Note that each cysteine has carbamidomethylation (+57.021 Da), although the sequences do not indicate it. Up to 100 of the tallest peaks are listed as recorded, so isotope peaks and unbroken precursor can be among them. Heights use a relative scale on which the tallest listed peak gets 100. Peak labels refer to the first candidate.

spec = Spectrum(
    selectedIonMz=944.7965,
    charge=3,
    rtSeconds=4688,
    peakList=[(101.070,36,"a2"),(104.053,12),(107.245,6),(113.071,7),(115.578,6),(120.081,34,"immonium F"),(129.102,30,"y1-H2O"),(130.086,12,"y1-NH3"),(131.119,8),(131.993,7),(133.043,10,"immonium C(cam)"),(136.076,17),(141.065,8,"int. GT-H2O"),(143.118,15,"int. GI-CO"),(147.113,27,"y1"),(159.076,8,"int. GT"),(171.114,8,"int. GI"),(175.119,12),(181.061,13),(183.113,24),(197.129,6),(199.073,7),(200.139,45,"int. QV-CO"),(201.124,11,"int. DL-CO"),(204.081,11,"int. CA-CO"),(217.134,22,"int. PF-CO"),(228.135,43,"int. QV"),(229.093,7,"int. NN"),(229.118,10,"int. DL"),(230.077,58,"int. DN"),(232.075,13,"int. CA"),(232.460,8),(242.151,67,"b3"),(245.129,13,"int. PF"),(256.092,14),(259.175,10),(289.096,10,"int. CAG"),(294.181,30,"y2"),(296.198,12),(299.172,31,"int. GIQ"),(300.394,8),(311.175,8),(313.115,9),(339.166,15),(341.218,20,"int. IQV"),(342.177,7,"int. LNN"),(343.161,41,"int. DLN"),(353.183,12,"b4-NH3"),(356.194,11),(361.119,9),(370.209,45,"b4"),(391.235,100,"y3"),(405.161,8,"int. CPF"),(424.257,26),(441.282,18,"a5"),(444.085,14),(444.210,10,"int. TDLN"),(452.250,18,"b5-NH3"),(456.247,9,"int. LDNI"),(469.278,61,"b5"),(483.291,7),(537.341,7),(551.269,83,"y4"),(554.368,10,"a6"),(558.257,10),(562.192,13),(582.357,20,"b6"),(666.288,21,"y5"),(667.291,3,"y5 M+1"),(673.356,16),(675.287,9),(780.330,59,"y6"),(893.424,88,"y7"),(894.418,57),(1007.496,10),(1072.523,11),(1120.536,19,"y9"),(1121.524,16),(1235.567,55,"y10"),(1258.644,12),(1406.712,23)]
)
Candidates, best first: {"AGIQVICAGGTDLNNLDNILNDCPFK": "secure, 99%"}
Chemical formula: C120H194N34O41S2; Precursor error: +3.3 ppm; Share of listed intensity explained: 73%; Bond coverage: 13 of 25; Source protein: Uridylate kinase (HMPREF9195_01489, A0AA87NPX6); Position in protein: 198-223; Neutral mass: 2831.368 Da; Order not shown by the fragments: A1-I3, C7-L16, N18-I19

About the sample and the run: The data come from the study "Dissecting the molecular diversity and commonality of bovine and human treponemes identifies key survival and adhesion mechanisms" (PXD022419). Sample details: material: cell pellet. Digestion of the proteins employed trypsin. Acquisition instrument: Q Exactive.